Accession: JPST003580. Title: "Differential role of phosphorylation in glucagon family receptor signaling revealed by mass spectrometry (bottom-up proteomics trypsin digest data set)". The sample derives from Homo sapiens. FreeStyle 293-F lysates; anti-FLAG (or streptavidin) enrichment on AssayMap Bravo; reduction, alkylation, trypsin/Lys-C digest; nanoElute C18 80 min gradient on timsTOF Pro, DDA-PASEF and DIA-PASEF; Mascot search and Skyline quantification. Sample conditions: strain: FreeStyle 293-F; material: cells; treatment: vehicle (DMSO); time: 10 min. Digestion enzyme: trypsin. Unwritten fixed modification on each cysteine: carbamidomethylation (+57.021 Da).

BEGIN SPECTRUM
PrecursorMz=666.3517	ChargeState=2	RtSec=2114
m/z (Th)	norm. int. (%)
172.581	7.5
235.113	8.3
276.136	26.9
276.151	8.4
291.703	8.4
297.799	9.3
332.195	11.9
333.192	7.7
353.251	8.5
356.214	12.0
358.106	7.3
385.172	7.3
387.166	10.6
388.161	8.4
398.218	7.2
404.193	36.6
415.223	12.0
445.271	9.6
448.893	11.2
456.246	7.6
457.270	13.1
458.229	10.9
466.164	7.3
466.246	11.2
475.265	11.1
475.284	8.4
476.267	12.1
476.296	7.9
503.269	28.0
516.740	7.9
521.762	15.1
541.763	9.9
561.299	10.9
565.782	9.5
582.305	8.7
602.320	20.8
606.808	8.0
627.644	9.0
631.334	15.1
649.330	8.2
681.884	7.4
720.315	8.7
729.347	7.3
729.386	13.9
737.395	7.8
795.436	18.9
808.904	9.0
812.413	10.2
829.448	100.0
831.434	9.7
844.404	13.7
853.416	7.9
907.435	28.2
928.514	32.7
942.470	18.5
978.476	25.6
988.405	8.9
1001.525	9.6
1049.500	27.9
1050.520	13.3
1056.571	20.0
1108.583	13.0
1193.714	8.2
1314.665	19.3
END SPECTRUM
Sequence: FQQVPTDALANK
Reliability: confident
Mods: none | Molecular formula: C59H94N16O19 | Matched intensity: 39% | From protein: La-related protein 1 (LARP1, Q6PKG0) | Protein positions: 742-753 | Precursor neutral mass: 1330.689 Da | Order taken from the database: F1-Q2, P5-T6, D7-A8, A10-K12
Fragment ions:
* 829.45 = y8
* 404.19 = b3
* 928.51 = y9
* 503.27 = b4
* 276.14 = b2
* 1056.57 = y10
* 631.33 = y6
* 415.22 = y8++
* 332.20 = y3
* 475.27 = a4
* 387.17 = b3-NH3
* 812.41 = y8-NH3
* 445.27 = y4
* 582.31 = b5-H2O
* 456.25 = y9-NH3++
* 385.17 = int. PTDA